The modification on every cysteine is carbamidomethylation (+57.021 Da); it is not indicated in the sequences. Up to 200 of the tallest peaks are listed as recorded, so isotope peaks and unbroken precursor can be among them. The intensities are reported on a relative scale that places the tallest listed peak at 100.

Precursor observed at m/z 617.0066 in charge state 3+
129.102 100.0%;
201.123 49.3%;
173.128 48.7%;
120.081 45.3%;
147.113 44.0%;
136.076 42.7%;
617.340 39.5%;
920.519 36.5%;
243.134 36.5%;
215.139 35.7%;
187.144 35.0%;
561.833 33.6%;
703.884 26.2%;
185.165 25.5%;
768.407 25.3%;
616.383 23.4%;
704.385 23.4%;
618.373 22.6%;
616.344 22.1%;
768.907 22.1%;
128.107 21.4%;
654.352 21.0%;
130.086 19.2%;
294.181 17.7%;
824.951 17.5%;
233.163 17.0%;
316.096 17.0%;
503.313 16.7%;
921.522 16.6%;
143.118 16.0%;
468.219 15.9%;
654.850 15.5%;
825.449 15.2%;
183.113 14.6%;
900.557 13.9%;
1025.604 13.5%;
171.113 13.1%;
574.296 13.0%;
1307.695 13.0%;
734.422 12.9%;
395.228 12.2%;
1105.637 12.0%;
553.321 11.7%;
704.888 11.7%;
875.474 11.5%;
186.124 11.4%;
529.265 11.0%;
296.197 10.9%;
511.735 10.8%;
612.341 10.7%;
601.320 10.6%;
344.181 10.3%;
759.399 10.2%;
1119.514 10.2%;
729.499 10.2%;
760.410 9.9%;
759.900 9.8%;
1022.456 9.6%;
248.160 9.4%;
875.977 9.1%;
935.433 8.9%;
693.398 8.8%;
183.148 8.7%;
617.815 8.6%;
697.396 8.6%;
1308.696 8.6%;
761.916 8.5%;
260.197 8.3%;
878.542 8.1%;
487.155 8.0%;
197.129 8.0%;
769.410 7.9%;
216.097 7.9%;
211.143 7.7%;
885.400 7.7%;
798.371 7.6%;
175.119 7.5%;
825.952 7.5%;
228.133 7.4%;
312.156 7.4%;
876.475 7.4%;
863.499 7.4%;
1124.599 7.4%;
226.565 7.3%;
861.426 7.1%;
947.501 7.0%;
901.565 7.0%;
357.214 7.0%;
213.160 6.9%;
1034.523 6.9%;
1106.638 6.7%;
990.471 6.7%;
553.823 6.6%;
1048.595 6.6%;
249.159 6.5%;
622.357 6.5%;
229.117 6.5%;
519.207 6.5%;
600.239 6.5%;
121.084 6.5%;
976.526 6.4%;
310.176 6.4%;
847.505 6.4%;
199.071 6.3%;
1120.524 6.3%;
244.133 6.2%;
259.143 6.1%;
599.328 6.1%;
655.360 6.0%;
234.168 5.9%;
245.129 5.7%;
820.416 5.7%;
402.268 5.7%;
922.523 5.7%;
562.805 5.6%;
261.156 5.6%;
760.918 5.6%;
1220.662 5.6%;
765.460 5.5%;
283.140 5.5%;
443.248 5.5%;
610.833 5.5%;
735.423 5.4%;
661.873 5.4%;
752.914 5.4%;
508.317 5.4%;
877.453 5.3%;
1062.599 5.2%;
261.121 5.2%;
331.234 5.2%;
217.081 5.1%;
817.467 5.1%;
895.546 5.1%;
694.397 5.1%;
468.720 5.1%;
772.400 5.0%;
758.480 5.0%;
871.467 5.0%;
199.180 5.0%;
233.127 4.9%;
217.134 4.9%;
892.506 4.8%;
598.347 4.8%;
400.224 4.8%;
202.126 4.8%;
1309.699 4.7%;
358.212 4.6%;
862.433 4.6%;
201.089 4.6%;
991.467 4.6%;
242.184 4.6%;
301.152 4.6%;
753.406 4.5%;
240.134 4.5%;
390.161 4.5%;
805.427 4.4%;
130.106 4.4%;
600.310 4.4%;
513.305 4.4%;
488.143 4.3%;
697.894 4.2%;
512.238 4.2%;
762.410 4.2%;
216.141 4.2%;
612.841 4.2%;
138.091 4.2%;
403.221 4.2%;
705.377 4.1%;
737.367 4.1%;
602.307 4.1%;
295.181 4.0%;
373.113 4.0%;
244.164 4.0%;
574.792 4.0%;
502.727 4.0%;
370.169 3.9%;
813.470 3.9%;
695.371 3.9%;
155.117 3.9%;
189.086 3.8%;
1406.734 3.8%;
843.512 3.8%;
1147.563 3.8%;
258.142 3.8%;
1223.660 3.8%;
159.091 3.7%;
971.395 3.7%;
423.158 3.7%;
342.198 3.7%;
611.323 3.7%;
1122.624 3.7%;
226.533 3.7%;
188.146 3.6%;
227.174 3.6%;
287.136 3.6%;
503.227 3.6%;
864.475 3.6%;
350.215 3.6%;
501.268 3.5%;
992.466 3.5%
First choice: VTIEVSDGKGGIANLTFK
Confidence: 99%
Modifications: none | Backbone bonds with an ion: 15 of 17 | From protein: Uncharacterized protein (Ferpe_1343, H9UD27) | Cleavage: one end was not made by the enzyme | Order not fixed by the main ion series: G8-K9, G11-I12
Fragment ions:
120.081,imm. F
121.084,imm. F isotope
129.102,y1-H2O
130.086,y1-NH3
130.106,y1-H2O isotope
147.113,y1
173.128,a2
183.113,b2-H2O
201.123,b2
202.126,b2 isotope
228.133,internal-GGI
294.181,y2
296.197,b3-H2O
301.152,internal-DGK
344.181,internal-TIE
395.228,y3
443.248,b4
508.317,y4
553.321,y11 2+
553.823,y11 2+ isotope
610.833,y12 2+
622.357,y5
654.352,y13 2+
654.850,y13 2+ isotope
693.398,y6
694.397,y6 isotope
695.371,y14-NH3 2+
703.884,y14 2+
704.385,y14 2+ isotope
704.888,y14 2+ 2nd isotope
759.399,y15-H2O 2+
759.900,y15-H2O 2+ isotope
768.407,y15 2+
768.907,y15 2+ isotope
769.410,y15 2+ 2nd isotope
824.951,y16 2+
825.449,y16 2+ isotope
825.952,y16 2+ 2nd isotope
863.499,y8
875.474,y17 2+
875.977,y17 2+ isotope
876.475,y17 2+ 2nd isotope
920.519,y9
921.522,y9 isotope
922.523,y9 2nd isotope
1105.637,y11
1106.638,y11 isotope
1220.662,y12
1307.695,y13
1308.696,y13 isotope
1309.699,y13 2nd isotope

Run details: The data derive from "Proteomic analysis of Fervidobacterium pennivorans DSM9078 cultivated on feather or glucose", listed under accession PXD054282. Species of origin: Fervidobacterium pennivorans DSM 9078. Sample details: strain: DSM 9078; genome: CP003260. Peptides were produced with trypsin as the protease. Instrument for these spectra: Orbitrap Exploris 480.